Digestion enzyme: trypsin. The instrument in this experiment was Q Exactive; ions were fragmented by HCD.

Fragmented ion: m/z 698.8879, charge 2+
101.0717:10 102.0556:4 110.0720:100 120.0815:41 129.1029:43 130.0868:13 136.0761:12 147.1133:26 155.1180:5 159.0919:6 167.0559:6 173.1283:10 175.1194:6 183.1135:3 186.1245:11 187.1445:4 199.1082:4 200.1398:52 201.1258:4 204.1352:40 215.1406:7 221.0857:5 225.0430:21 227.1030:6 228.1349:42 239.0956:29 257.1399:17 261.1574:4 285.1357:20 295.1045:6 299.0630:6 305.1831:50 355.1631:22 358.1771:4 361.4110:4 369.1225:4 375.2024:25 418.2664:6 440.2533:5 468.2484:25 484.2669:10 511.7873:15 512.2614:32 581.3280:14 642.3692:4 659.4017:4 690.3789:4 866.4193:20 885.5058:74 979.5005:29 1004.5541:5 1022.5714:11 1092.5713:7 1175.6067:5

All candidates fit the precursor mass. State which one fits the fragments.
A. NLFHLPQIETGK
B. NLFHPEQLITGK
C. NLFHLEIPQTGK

Answer: B
A count of matched b and y ions gives 10 for A, 13 for B and 10 for C.

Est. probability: 99%
Labelled peaks:
ion	m/z
y1	147.11
y2	204.14
y3	305.18
y4	418.27
y6	659.40
y8	885.51
y9	1022.57
y9++	511.79
b2	228.13
b3	375.20
b4	512.26
b7	866.42
b8	979.50
y1-H2O	129.10
y1-NH3	130.09
y2-H2O	186.12
y9-H2O	1004.55
b3-NH3	358.18
a2	200.14
a4	484.27
prec-NH3++	690.38
IT-CO internal	187.14
PE-CO internal	199.11
IT internal	215.14
PE internal	227.10
FH-CO internal	257.14
FH internal	285.14
PEQ internal	355.16
PEQL internal	468.25
PEQLI internal	581.33
immonium Q	101.07
immonium E	102.06
immonium H	110.07
immonium F	120.08